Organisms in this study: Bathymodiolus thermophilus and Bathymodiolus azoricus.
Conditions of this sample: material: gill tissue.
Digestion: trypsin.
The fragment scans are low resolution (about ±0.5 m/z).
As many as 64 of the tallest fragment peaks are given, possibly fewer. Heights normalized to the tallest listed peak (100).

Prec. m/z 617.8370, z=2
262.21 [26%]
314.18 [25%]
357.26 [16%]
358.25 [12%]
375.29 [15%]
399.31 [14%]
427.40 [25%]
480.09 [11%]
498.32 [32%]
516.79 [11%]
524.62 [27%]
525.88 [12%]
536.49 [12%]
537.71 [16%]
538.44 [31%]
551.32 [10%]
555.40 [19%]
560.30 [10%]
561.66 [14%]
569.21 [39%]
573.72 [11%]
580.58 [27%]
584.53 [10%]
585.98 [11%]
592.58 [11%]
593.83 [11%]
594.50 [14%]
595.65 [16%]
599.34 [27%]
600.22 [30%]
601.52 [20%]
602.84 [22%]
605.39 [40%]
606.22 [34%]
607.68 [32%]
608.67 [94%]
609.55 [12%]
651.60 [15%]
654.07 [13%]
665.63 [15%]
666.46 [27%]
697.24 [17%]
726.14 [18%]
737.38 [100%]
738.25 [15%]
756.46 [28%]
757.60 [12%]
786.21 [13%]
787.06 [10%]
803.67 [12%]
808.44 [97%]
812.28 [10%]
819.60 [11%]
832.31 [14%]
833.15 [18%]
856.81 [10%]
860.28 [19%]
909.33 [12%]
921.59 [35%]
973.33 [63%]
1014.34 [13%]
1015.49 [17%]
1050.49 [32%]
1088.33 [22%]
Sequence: LAEIAAQYLDK - very strong, 99%
Chemical formula: C56H91N13O18
Calculated monoisotopic mass: 1233.6605 Da
Error: -0.9 ppm
Explained intensity: 51%
Residues the ladder does not order: L1-A2, D10-K11
Labelled peaks:
m/z 262.21: y2
m/z 314.18: b3
m/z 357.26: y3-H2O
m/z 375.29: y3
m/z 399.31: a4
m/z 427.40: b4
m/z 498.32: b5
m/z 525.88: y9^2
m/z 538.44: y4
m/z 551.32: b6-H2O
m/z 569.21: b6
m/z 608.67: precursor-H2O^2
m/z 666.46: y5
m/z 697.24: b7
m/z 737.38: y6
m/z 738.25: y6 isotope
m/z 808.44: y7
m/z 860.28: b8
m/z 921.59: y8
m/z 973.33: b9
m/z 1050.49: y9